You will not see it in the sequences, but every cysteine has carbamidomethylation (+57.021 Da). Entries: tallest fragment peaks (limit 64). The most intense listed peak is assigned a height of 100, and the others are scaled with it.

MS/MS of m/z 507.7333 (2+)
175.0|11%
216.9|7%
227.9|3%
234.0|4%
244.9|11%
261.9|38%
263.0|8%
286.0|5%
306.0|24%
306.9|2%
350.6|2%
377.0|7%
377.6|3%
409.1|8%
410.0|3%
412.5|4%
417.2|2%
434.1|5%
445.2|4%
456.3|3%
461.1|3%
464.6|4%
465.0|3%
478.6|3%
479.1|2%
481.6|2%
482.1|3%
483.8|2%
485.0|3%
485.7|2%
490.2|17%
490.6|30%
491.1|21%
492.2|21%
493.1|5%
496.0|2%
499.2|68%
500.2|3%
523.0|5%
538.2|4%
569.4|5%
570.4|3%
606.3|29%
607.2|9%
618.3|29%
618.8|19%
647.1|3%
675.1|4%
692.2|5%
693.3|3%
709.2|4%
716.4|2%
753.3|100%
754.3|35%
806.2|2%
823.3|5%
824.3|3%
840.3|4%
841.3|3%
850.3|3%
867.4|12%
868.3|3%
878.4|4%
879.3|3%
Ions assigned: {"753.3": "y5", "261.9": "b2", "754.3": "y5 isotope", "606.3": "y4", "306.0": "y2", "492.2": "y3", "867.4": "y6", "244.9": "b2-NH3", "175.0": "y1", "607.2": "y4 isotope", "409.1": "b3", "493.1": "y3 isotope", "692.2": "b5-NH3", "823.3": "b6-NH3", "523.0": "b4", "234.0": "a2", "709.2": "b5", "840.3": "b6", "868.3": "y6 isotope", "410.0": "b3 isotope", "824.3": "b6-NH3 isotope", "693.3": "b5-NH3 isotope", "850.3": "y6-NH3", "841.3": "b6 isotope"}
Suggested sequence: FNFNWMR
How sure: very high
Mods: none; Molecular formula: C48H63N13O10S; Calculated monoisotopic mass: 1013.4542 Da; Bonds covered: 6 of 6; Observed mass: 1013.452 Da

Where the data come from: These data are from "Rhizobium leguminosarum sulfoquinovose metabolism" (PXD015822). The material is from Rhizobium cf. leguminosarum. The sample: material: whole cell lysate; treatment: sulfoquinovose. Digestion was done with trypsin. Instrument: LTQ Orbitrap Elite (fragmentation by CID). Fragment masses are of low resolution, good to about 0.5 m/z.